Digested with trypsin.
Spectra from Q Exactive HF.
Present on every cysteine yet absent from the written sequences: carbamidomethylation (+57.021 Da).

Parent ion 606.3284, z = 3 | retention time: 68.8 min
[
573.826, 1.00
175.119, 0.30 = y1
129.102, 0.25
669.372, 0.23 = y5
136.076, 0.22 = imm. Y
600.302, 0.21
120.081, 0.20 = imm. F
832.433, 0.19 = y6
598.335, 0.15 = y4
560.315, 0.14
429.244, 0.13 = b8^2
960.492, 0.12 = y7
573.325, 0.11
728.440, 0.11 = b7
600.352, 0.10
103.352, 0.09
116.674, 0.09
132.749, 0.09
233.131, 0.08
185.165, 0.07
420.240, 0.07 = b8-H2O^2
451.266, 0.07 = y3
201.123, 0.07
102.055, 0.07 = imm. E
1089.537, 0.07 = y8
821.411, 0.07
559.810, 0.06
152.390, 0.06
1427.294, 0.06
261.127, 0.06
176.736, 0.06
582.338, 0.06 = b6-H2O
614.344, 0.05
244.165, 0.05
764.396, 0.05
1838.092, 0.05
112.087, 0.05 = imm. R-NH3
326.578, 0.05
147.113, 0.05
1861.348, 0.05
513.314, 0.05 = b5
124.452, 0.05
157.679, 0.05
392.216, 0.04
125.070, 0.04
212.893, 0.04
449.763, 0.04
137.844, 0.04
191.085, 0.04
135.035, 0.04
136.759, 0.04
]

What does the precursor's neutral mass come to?
1815.963 Da. Working: subtract the proton mass 1.00728 from the m/z, then multiply by 3.

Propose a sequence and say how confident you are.
1) LGRSVSKEQYAFLYR | 0.99

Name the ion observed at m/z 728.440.
m/z 728.440: b7, the first 7 residues (LGRSVSK), charge 1+.

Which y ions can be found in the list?
y1, y3, y4, y5, y6, y7 and y8.

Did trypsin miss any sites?
Yes; the enzyme missed 2, after R3 and K7.

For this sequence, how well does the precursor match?
m/z calculated: 606.3283. Resulting error: +0.1 ppm.